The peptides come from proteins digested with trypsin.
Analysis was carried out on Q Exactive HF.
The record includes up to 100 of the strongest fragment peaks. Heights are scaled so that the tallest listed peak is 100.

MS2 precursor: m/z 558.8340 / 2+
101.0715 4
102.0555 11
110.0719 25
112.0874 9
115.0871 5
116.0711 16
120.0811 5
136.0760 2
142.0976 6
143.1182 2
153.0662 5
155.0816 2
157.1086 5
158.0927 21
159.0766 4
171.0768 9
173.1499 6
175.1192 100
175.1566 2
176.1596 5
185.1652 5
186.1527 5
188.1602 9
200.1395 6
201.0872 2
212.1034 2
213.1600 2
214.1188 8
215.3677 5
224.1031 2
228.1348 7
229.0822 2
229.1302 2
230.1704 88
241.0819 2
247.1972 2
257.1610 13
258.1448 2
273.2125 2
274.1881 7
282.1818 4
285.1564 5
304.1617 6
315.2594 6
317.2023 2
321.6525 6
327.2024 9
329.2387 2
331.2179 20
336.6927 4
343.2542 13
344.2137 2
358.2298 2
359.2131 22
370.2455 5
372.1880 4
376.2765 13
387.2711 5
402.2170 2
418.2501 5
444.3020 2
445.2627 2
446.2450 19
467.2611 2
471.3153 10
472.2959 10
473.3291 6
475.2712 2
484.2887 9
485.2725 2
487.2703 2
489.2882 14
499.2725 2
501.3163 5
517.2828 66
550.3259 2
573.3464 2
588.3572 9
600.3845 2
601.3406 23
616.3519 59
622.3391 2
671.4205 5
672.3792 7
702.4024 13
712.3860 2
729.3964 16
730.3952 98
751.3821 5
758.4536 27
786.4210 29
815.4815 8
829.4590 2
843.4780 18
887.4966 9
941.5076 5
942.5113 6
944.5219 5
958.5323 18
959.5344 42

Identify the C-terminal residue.
Arginine, written R.

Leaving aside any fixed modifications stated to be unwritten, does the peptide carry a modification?
Yes, a TMT 6/10/11-plex tag on the N-terminus.

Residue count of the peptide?
8 residues long.

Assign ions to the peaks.
ion	m/z
immonium E	102.0555
immonium R-NH3	112.0874
y1-H2O	157.1086
y1-NH3	158.0927
int SA	159.0766
y1	175.1192
int LV-CO	185.1652
int NL-CO	200.1395
int LV	213.1600
int VN	214.1188
int NL	228.1348
intact tag	230.1704
y2-NH3	257.1610
int SAV	258.1448
y2	274.1881
int AVN	285.1564
int VNL	327.2024
a1	331.2179
b1	359.2131
y3-NH3	370.2455
int SAVN	372.1880
y3	387.2711
a2	418.2501
b2	446.2450
y4-NH3	484.2887
a3	489.2882
b3-H2O	499.2725
y4	501.3163
b3	517.2828
precursor-NH3++	550.3259
a4	588.3572
y5	600.3845
b4	616.3519
y6	671.4205
a5	702.4024
b5-H2O	712.3860
b5	730.3952
y7	758.4536
a6	815.4815
b6	843.4780

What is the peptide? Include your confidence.
#1 (+229.16)-ESAVNLVR, firm, 99%